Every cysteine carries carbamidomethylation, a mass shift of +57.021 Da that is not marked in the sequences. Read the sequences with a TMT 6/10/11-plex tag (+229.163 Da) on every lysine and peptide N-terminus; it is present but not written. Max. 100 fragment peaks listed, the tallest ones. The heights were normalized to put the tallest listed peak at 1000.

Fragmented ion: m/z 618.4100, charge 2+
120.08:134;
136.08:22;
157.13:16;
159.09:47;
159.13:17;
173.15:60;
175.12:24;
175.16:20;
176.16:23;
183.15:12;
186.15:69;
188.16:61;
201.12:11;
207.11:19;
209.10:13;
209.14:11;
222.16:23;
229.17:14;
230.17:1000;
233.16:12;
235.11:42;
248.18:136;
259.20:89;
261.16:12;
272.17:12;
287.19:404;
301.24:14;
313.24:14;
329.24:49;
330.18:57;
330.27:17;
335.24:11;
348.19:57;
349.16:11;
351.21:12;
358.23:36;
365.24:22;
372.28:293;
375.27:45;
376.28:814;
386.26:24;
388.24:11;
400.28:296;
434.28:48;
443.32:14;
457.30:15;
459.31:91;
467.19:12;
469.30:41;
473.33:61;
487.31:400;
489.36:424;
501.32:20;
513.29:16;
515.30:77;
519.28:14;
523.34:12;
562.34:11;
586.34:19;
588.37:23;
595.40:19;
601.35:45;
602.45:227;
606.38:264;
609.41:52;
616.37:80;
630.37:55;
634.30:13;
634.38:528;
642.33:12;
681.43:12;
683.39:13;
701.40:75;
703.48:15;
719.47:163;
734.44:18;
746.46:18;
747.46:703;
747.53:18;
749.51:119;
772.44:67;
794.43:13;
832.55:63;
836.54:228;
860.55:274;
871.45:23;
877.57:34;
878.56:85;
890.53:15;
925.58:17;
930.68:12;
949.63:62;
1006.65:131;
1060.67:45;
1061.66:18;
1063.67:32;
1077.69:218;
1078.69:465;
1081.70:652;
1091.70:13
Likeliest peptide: GISFIIK
Match probability: 65%
Not ruled out: GLSFLLK 35%
The sequence fits with Ile and with Leu.
Precursor neutral mass: 1234.805 Da
Annotation (top candidate):
mz,ion
120.08,imm(F)
201.12,internal IS
207.11,internal SF-CO
230.17,tag ion
233.16,internal FI-CO
235.11,internal SF
259.20,a1
261.16,internal FI
287.19,b1
330.18,internal ISF-H2O
348.19,internal ISF
372.28,a2
376.28,y1
400.28,b2
459.31,a3
469.30,b3-H2O
487.31,b3
489.36,y2
602.45,y3
606.38,a4
609.41,parent-H2O(2+)
616.37,b4-H2O
634.38,b4
719.47,a5
747.46,b5
749.51,y4
832.55,a6
836.54,y5
860.55,b6
949.63,y6

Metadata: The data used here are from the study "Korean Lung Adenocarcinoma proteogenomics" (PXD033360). Sample source (organism): Homo sapiens. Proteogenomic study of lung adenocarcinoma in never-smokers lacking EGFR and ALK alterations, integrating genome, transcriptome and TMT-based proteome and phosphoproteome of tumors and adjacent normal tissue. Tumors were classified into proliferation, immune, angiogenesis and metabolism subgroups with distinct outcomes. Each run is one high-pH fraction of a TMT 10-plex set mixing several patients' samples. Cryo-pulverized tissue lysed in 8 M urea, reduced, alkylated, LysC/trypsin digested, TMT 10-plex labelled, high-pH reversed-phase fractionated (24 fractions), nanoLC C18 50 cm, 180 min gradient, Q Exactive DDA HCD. Proteolysis: trypsin. The spectra come from Q Exactive, and fragmentation was by HCD.